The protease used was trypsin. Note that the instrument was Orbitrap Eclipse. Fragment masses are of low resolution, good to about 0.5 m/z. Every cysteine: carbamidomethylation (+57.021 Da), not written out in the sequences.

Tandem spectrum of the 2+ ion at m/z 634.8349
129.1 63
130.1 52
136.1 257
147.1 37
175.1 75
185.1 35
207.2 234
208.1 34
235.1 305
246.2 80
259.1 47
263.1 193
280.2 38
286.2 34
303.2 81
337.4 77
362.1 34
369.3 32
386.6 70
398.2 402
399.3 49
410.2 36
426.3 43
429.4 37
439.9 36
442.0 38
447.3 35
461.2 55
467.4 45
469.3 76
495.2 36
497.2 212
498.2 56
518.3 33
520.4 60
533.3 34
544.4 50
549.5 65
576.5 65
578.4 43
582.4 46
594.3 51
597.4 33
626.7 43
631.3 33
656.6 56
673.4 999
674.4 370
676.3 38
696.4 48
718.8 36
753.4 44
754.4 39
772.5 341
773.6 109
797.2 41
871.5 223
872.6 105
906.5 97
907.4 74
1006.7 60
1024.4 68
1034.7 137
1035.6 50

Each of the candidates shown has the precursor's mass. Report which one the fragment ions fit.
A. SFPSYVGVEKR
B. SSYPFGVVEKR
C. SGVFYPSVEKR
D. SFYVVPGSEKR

SFYVVPGSEKR, candidate D. The matched b and y ions number 7 for A, 3 for B, 3 for C and 13 for D.

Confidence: 99%
Annotated peaks: y6 673.4, b3 398.2, y6 isotope 674.4, y7 772.5, b2 235.1, Imm-Y 136.1, a2 207.2, y8 871.5, b4 497.2, y9 1034.7, y7 isotope 773.6, y8 isotope 872.6, y2 303.2, a4 469.3, y1 175.1, y5 576.5, b4 isotope 498.2, y9 isotope 1035.6, b3 isotope 399.3, b5-H2O 578.4, y2-NH3 286.2